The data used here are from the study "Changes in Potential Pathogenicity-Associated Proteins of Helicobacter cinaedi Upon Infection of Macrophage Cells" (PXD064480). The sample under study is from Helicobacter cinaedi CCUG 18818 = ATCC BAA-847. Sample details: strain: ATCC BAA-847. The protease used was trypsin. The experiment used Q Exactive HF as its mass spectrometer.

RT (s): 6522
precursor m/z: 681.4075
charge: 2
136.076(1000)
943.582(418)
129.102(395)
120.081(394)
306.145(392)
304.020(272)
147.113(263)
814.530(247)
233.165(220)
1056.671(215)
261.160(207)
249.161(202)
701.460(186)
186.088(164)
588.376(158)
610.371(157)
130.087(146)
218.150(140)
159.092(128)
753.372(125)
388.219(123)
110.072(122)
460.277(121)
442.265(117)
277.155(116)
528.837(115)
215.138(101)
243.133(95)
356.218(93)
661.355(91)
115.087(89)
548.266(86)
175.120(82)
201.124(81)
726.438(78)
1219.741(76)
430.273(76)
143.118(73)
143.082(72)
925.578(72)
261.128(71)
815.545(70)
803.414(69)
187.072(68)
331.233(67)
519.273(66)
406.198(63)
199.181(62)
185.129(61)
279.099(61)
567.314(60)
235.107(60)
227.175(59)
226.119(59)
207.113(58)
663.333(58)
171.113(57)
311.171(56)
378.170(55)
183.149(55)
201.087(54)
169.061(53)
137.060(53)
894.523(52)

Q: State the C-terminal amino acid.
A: Lysine, symbol K.

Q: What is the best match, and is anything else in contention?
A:
1. AAYLELIKEIAK - 99%

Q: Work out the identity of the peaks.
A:
  136.076 Y immonium
  943.582 y8
  129.102 y1-H2O
  306.145 b3
  147.113 y1
  814.530 y7
  1056.671 y9
  249.161 int. YL-CO
  701.460 y6
  588.376 y5
  610.371 y10²⁺
  130.087 y1-NH3
  218.150 y2
  460.277 y4
  442.265 y4-H2O
  277.155 int. YL
  528.837 y9²⁺
  215.138 int. LE-CO
  243.133 int. LE
  356.218 int. LEL
  661.355 b6
  115.087 a2
  548.266 b5
  201.124 y2-NH3
  1219.741 y10
  143.082 b2
  925.578 y8-H2O
  331.233 y3
  406.198 int. YLE
  199.181 int. LI-CO
  185.129 int. IA
  235.107 int. AY
  227.175 int. LI
  207.113 int. AY-CO